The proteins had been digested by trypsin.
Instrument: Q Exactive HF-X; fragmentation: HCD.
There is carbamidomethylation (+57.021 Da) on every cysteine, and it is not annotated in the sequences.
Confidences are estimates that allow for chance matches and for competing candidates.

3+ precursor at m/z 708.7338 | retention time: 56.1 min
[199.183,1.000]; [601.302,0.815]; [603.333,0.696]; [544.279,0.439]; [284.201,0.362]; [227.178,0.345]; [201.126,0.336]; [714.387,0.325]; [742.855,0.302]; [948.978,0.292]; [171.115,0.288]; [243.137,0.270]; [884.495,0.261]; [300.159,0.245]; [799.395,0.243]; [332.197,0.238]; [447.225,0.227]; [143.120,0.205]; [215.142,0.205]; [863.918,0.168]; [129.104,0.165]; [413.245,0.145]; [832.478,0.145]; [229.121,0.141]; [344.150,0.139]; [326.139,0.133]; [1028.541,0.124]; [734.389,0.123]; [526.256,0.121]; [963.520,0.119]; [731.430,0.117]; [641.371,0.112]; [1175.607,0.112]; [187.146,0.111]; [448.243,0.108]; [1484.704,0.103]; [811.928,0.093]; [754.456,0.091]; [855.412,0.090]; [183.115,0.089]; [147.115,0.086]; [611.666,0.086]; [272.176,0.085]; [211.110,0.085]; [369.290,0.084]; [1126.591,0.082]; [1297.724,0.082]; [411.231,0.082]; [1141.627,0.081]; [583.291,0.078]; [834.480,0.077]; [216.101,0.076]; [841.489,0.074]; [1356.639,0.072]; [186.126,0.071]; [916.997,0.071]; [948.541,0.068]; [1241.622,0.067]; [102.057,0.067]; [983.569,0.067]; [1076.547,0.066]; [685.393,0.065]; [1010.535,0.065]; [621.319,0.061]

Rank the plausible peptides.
{"EVDISIGKGEIVGLLGPN(deam)GAGK": 0.99}

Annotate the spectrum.
a1 at 102.06; y1-H2O at 129.10; y1 at 147.12; y2-H2O at 186.13; a2 at 201.13; b2-H2O at 211.11; b2 at 229.12; internal GLL at 284.20; internal GEI at 300.16; b3-H2O at 326.14; y4 at 332.20; b3 at 344.15; y5 at 447.23; b5-H2O at 526.26; y6 at 544.28; y7 at 601.30; y8 at 714.39; y18²⁺ at 834.48; y10 at 884.50; b19-NH3²⁺ at 917.00; y20²⁺ at 948.54; y11 at 983.57; b10-H2O at 1010.54; b10 at 1028.54; b11 at 1141.63; b13 at 1297.72

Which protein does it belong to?
ABC transporter ATP-binding protein (RAK27_10390, A0AAW9K749, Carnobacterium maltaromaticum), residues 23 to 44.

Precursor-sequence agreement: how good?
The error is +15.1 ppm, given a calculated m/z of 708.7231.

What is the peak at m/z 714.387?
You are looking at y8 at m/z 714.387, which corresponds to the last 8 residues (LGPNGAGK), charge 1+.